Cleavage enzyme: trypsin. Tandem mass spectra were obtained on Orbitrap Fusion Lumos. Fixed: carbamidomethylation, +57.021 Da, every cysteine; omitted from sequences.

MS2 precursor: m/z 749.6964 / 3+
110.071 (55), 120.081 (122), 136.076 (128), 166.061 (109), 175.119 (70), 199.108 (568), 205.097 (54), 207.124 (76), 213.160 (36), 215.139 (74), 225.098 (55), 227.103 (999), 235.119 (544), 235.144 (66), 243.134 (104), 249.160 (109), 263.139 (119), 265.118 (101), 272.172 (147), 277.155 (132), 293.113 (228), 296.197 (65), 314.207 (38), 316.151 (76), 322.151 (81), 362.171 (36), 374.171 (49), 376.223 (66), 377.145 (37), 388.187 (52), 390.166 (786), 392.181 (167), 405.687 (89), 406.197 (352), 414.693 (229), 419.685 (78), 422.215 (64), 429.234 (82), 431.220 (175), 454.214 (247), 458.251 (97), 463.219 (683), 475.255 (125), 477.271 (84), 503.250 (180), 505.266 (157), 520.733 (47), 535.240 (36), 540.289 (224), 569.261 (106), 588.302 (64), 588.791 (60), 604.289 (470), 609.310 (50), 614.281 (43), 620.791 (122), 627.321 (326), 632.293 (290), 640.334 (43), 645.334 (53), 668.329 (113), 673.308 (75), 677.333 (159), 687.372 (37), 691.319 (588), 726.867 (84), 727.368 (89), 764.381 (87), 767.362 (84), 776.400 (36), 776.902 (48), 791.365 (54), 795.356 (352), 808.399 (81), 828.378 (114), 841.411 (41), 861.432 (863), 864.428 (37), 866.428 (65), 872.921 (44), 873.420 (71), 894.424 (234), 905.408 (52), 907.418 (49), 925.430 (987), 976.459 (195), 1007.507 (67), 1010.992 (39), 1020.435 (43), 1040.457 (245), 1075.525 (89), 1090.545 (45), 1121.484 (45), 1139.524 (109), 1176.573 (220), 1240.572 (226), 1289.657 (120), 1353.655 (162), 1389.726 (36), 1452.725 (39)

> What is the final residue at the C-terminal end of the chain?
Arginine, symbol R.

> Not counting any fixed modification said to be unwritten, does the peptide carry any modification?
Yes, the peptide is modified: oxidation on M17.

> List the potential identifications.
1) PEYLEYVITVDPHSPNM(+15.99)AR (secure, 98%)

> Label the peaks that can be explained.
110.071: Imm-H | 136.076: Imm-Y | 175.119: y1 | 199.108: a2 | 207.124: internal PH-CO | 213.160: internal VI | 215.139: internal IT | 225.098: internal HS | 227.103: b2 | 235.119: internal PH | 235.144: internal YV-CO | 243.134: internal LE | 249.160: internal YL-CO | 263.139: internal YV | 265.118: internal EY-CO | 277.155: internal YL | 293.113: internal EY | 296.197: internal VIT-H2O | 314.207: internal VIT | 316.151: internal TVD | 322.151: internal PHS | 362.171: a3 | 374.171: internal EYV-H2O | 376.223: internal YVI | 388.187: internal EYL-H2O | 390.166: b3 | 392.181: internal EYV | 405.687: y7-H2O++ | 406.197: internal EYL | 414.693: y7++ | 429.234: internal ITVD | 431.220: y8-CH4SO++ | 454.214: y8-H2O++ | 463.219: y8++ | 475.255: a4 | 477.271: internal YVIT | 503.250: b4 | 505.266: internal LEYV | 520.733: y9++ | 535.240: internal EYLE | 540.289: y5-CH4SO | 569.261: internal YLEY | 588.791: y11-CH4SO++ | 604.289: y5 | 614.281: b5-H2O | 620.791: y11++ | 627.321: y6-CH4SO | 632.293: b5 | 645.334: y12-CH4SO++ | 668.329: y12-H2O++ | 673.308: y6-H2O | 677.333: y12++ | 691.319: y6 | 726.867: y13++ | 727.368: y13++ 13C | 764.381: y7-CH4SO | 767.362: a6 | 776.400: y14-CH4SO++ | 776.902: y14-CH4SO++ 13C | 795.356: b6 | 808.399: y14++ | 828.378: y7 | 861.432: y8-CH4SO | 866.428: a7 | 872.921: y15++ | 873.420: y15++ 13C | 894.424: b7 | 907.418: y8-H2O | 925.430: y8 | 976.459: y9-CH4SO | 1007.507: b8 | 1010.992: y17++ | 1040.457: y9 | 1075.525: y10-CH4SO | 1090.545: b9-H2O | 1139.524: y10 | 1176.573: y11-CH4SO | 1240.572: y11 | 1289.657: y12-CH4SO | 1353.655: y12 | 1452.725: y13